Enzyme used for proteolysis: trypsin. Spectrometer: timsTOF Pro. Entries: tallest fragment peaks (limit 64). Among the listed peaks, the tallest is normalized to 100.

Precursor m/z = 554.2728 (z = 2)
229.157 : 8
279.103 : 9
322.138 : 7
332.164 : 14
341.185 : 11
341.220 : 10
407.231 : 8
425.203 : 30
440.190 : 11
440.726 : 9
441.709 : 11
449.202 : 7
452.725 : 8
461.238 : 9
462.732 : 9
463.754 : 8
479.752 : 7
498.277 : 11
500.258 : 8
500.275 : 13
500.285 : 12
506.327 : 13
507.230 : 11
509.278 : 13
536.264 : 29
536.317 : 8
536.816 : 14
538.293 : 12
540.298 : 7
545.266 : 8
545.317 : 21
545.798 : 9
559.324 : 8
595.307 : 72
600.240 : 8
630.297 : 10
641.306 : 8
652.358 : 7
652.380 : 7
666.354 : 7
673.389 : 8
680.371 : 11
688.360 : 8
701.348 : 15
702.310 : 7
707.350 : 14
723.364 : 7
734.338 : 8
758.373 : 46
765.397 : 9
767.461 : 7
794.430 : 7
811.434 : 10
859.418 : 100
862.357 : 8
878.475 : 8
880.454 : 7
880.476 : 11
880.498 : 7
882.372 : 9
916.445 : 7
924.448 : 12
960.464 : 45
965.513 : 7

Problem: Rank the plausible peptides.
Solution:
  FTTYGIYDK	almost certain, 99%

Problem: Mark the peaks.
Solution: 322.138 internal-TYG, 332.164 b_3-H2O, 425.203 y_3, 449.202 internal-GIYD, 538.293 y_4, 545.266 precursor-H2O++, 595.307 y_5, 758.373 y_6, 859.418 y_7, 960.464 y_8